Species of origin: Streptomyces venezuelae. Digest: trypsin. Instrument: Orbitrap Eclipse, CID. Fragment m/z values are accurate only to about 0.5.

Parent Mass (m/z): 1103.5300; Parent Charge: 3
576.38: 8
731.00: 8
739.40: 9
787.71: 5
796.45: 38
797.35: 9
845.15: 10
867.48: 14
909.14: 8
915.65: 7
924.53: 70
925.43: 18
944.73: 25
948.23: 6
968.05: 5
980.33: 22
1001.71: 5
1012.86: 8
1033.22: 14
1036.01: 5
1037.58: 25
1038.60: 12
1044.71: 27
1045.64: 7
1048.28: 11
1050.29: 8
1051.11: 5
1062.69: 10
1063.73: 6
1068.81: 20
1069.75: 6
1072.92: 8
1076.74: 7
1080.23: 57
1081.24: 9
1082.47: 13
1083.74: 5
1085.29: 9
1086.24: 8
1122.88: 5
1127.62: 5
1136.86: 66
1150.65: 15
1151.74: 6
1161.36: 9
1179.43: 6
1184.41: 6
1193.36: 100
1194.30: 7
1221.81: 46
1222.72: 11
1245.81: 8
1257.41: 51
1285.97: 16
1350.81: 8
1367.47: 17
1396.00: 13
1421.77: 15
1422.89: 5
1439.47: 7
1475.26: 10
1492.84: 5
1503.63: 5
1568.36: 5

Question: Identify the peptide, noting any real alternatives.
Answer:
1. (tmtpro)-NHM(ox)IVM(ox)PDADLDQAVDALVGAGYGSAGER (prob. 0.98)

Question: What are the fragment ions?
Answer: 576.38 = y6 | 739.40 = y7 | 796.45 = y8 | 867.48 = y9 | 924.53 = y10 | 1136.86 = y12 | 1421.77 = y15 | 1492.84 = y16 | 915.65 = b5 | 1062.69 = b6 | 731.00 = b10++ | 787.71 = b11++ | 845.15 = b12++ | 909.14 = b13++ | 944.73 = b14++ | 1193.36 = b19++ | 1221.81 = b20++ | 1257.41 = b21++ | 1285.97 = b22++ | 1367.47 = b23++ | 1396.00 = b24++ | 1439.47 = b25++ | 797.35 = y8 13C | 925.43 = y10 13C | 1063.73 = b6 13C | 1422.89 = y15 13C

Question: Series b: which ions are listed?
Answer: b5, b6, b10, b11, b12, b13, b14, b19, b20, b21, b22, b23, b24 and b25.

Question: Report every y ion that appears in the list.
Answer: y6, y7, y8, y9, y10, y12, y15 and y16.

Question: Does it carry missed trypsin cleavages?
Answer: There are none.